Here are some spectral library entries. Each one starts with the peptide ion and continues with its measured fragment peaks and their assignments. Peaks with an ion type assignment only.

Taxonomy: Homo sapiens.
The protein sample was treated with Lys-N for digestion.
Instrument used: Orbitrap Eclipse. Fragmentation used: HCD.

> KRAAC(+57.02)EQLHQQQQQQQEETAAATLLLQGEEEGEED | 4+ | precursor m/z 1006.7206
134.045/0.28 y1,
187.072/0.33 int. GE,
241.082/0.23 int. EE-H2O,
245.076/1.00 y2-H2O,
259.093/0.25 int. EE,
263.087/0.36 y2,
445.158/0.22 int. GEEE,
675.837/0.17 b11^2+,
707.348/0.19 b17^3+,
739.866/0.20 b12^2+,
750.360/0.26 b18^3+,
784.038/0.34 b19^3+,
803.893/0.24 b13^2+,
807.725/0.31 b20^3+,
831.393/0.71 b21^3+,
855.080/0.30 b22^3+,
867.921/0.26 b14^2+,
888.759/0.48 b23^3+,
931.964/0.41 b15^2+,
957.498/0.19 b8,
995.980/0.18 b16^2+,
996.490/0.25 b16^2+ M+1,
1060.510/0.38 b17^2+,
1125.022/0.38 b18^2+,
1211.076/0.18 b20^2+,
1211.572/0.34 b32^3+,
1246.594/0.34 b21^2+,
1282.098/0.21 b22^2+,
1282.609/0.51 b22^2+ M+1,
1323.634/0.43 b23-H2O^2+,
1332.616/0.24 b23^2+,
1380.683/0.19 b24-NH3^2+,
1389.187/0.52 b24^2+,
1445.723/0.72 b25^2+,
1502.258/0.41 b26^2+,
1566.271/0.16 b27^2+
Match confidence: 99%

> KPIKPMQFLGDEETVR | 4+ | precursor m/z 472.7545
120.080/0.37 imm. F,
158.093/0.08 y1-NH3,
173.056/0.07 int. GD,
175.118/0.58 y1,
179.114/0.11 y3-H2O^2+,
257.161/0.10 y2-NH3,
274.187/0.39 y2,
321.227/0.09 b3-H2O,
339.236/0.27 b3,
357.155/0.11 int. PMQ,
375.234/1.00 y3,
467.331/0.08 b4,
468.254/0.07 precursor-H2O^4+,
477.268/0.13 b8-NH3^2+,
485.778/0.34 b8^2+,
486.269/0.48 y4-H2O,
504.278/0.61 y4,
542.318/0.10 b9^2+,
570.830/0.06 b10^2+,
615.309/0.20 y5-H2O,
628.344/0.24 b11^2+,
633.316/0.16 y5,
748.334/0.06 y6,
787.359/0.17 y7-H2O,
805.370/0.08 y7,
970.547/0.09 b8
Match confidence: 99%

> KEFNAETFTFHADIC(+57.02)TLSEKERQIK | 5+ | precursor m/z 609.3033
120.080/1.00 imm. F,
129.102/0.98 y1-H2O,
133.043/0.27 imm. C(cam),
147.113/0.15 y1,
201.086/0.13 int. AE,
221.127/0.69 int. TF-CO,
240.133/0.17 b2-H2O,
249.123/0.29 int. TF,
258.145/0.14 b2,
401.250/0.16 y6^2+,
405.212/0.26 b3,
502.225/0.45 b4-NH3,
509.286/0.53 y8^2+,
519.254/0.41 b4,
544.355/0.15 y4,
565.831/0.37 y9^2+,
573.265/0.45 b5-NH3,
590.290/0.88 b5,
605.699/0.13 precursor-H2O^5+,
616.353/0.64 y10^2+,
658.997/0.34 y16^3+,
673.398/0.17 y5,
692.688/0.59 y17^3+,
696.366/0.48 y11^2+,
719.329/0.40 b6,
741.713/0.60 y18^3+,
752.903/0.15 y12^2+,
769.850/0.28 b13^2+,
770.354/0.31 b13^2+ M+1,
775.393/0.85 y19^3+,
810.419/0.37 y13^2+,
818.414/0.16 y20^3+,
820.371/0.22 b7,
845.939/1.00 y14^2+,
914.470/0.75 y15^2+,
930.537/0.14 y7,
988.000/0.40 y16^2+,
1017.564/0.49 y8,
1038.528/0.35 y17^2+
Match confidence: 99%